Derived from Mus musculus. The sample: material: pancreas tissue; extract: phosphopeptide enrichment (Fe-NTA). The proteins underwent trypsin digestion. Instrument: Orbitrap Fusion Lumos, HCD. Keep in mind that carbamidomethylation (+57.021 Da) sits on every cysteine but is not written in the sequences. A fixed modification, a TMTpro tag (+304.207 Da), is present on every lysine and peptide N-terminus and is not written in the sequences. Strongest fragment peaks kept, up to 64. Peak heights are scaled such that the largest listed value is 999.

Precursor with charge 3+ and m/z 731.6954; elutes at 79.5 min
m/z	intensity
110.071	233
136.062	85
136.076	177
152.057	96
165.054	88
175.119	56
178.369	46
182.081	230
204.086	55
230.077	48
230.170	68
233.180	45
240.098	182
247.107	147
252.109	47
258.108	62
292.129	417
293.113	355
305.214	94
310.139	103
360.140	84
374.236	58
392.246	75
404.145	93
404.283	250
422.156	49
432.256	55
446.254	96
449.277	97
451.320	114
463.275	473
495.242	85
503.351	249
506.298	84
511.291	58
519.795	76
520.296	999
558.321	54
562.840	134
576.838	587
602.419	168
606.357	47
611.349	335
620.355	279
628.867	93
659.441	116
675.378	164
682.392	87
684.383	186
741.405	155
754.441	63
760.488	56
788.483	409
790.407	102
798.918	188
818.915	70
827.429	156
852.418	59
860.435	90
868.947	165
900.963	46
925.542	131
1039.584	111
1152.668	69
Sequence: VVVGEHNLSQNDGTEQY, near certain
Mods: only the fixed ones
Molecular formula: C87[13C]7H146N24[15N]2O34
Calculated monoisotopic mass: 2192.0670 Da
Mass error: -1.2 ppm
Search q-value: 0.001
From protein: Chymotrypsin-like elastase family member 1 (Cela1, Q91X79)
Protein positions: 81-97
Taxon: Mus musculus
Specificity: one end was not made by the enzyme
Order taken from the database: T14-E15
Matched peaks:
110.071	233	imm H
136.062	85	?
136.076	177	imm Y
152.057	96	?
165.054	88	?
175.119	56	?
178.369	46	?
182.081	230	y1+
204.086	55	?
230.077	48	internal ND
230.170	68	?
233.180	45	?
240.098	182	internal EQ-H2O
247.107	147	?
252.109	47	internal HN
258.108	62	internal EQ
292.129	417	y2-H2O+
293.113	355	y2-NH3+
305.214	94	cleaved tag
310.139	103	y2+
360.140	84	?
374.236	58	?
392.246	75	?
404.145	93	?
404.283	250	b1+
422.156	49	y3-NH3+
432.256	55	?
446.254	96	?
449.277	97	?
451.320	114	?
463.275	473	b6++
495.242	85	?
503.351	249	b2+
506.298	84	?
511.291	58	b7-H2O++
519.795	76	?
520.296	999	b7++
558.321	54	?
562.840	134	?
576.838	587	b8++
602.419	168	b3+
606.357	47	?
611.349	335	b9-H2O++
620.355	279	b9++
628.867	93	?
659.441	116	b4+
675.378	164	b10-H2O++
682.392	87	?
684.383	186	b10++
741.405	155	b11++
754.441	63	?
760.488	56	a5+
788.483	409	b5+
790.407	102	b12-NH3++
798.918	188	b12++
818.915	70	b13-NH3++
827.429	156	b13++
852.418	59	?
860.435	90	?
868.947	165	b14-H2O++
900.963	46	?
925.542	131	b6+
1039.584	111	b7+
1152.668	69	b8+